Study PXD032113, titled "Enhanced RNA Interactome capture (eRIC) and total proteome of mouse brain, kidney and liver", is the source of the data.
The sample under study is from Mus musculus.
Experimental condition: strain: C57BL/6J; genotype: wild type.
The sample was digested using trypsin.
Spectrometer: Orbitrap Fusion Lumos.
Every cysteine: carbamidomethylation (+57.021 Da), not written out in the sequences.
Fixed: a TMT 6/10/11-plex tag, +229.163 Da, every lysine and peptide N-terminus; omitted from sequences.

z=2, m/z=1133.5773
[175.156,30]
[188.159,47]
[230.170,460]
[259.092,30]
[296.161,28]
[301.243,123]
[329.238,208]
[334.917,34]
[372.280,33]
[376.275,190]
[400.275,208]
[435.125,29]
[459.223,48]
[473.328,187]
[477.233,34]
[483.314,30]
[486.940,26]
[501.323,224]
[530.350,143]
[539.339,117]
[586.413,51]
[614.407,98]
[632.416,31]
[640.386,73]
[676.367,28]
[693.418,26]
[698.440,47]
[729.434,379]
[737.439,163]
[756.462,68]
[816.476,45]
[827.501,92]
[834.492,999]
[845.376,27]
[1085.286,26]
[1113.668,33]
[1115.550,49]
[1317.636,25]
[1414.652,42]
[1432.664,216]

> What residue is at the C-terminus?
K = lysine.

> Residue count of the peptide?
Residue count: 16.

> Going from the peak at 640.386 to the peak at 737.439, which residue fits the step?
For a gap of 97.053, the match is proline (P), with residue mass 97.053.

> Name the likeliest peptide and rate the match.
VATLN[Deamidated]SEEENDPPTYK [confident]

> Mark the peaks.
834.492: y5
230.170: whole tag
729.434: b5
501.323: b3
1432.664: b11
329.238: b1
400.275: b2
376.275: y1
473.328: a3
737.439: y4
301.243: a1
539.339: y2
614.407: b4
640.386: y3
586.413: a4
459.223: internal PPTY
1414.652: b11-H2O
372.280: a2
259.092: internal EE
483.314: b3-H2O
296.161: internal PPT
1317.636: b10

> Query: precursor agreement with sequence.
From the calculated m/z, 1133.5782, an error of -0.8 ppm follows.

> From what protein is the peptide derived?
Vigilin (Hdlbp, Q8VDJ3), residues 26 to 41.